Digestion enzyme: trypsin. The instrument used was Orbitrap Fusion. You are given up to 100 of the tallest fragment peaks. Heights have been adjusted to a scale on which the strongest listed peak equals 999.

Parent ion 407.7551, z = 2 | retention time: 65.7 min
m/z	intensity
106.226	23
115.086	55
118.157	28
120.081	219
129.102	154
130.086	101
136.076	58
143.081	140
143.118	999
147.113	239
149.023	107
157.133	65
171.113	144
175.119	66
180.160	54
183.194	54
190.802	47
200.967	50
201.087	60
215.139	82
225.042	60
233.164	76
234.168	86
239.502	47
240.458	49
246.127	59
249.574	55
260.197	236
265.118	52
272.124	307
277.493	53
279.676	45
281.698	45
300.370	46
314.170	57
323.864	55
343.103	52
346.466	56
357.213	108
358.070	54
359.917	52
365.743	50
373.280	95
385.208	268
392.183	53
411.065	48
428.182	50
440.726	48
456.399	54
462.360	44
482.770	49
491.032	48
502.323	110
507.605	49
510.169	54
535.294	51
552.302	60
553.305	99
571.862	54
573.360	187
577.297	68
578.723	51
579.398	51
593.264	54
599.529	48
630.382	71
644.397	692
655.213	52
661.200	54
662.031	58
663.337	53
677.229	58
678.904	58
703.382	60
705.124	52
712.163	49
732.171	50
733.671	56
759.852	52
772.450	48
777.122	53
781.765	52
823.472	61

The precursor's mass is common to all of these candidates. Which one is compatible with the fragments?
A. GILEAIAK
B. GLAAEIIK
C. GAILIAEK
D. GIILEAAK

B, that is, GLAAEIIK. Per candidate, the matched b and y ions number 3 for A, 7 for B, 2 for C and 3 for D.

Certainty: near certain
Fragment ions:
- 129.102: y1-H2O
- 130.086: y1-NH3
- 143.118: a2
- 147.113: y1
- 171.113: b2
- 260.197: y2
- 272.124: AAE internal
- 314.170: AEI internal
- 373.280: y3
- 385.208: LAAE internal
- 502.323: y4
- 573.360: y5
- 644.397: y6